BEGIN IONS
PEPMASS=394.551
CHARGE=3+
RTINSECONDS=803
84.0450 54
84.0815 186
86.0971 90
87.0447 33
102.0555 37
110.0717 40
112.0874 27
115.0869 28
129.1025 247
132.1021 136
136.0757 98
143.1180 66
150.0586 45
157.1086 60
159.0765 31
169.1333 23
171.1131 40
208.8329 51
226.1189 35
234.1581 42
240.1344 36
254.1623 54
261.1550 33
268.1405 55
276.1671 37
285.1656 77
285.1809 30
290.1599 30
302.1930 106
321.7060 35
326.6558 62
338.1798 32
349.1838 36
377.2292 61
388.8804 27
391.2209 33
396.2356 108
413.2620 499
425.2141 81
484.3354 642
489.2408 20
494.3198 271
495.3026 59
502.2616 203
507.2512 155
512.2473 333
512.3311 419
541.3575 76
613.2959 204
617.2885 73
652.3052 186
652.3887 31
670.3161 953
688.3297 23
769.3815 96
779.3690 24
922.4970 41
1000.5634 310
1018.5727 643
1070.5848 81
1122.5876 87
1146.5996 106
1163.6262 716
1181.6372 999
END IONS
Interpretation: RQKVGTSSRY
How sure: 99%
Other candidates: -
Mods: none; Calculated monoisotopic mass: 1180.6313 Da; Intensity explained: 61%; Measured neutral mass: 1180.631 Da; Order not fixed by the main ion series: R1-Q2
Ions assigned: Q-NH3 immonium = 84.0450 | K-NH3 immonium = 84.0815 | R-NH3 immonium = 112.0874 | Y immonium = 136.0757 | int(GT) = 159.0765 | b2-NH3 = 268.1405 | b2 = 285.1656 | b5++ = 285.1809 | y6-H2O++ = 326.6558 | y2 = 338.1798 | p-NH3+++ = 388.8804 | b3-NH3 = 396.2356 | b3 = 413.2620 | y3 = 425.2141 | a4 = 484.3354 | b4-H2O = 494.3198 | b4-NH3 = 495.3026 | y4 = 512.2473 | b4 = 512.3311 | y5 = 613.2959 | y6-H2O = 652.3052 | b6-H2O = 652.3887 | y6 = 670.3161 | y7 = 769.3815 | b9 = 1000.5634 | p = 1181.6372

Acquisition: Species of origin: Homo sapiens. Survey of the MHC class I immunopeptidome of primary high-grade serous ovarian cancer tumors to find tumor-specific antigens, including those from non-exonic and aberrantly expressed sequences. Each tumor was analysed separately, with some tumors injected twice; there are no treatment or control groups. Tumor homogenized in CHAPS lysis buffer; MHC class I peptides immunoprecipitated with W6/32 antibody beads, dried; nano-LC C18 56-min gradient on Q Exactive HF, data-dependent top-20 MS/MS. The peptides went into the measurement without being digested by a protease. Spectrometer: Q Exactive HF.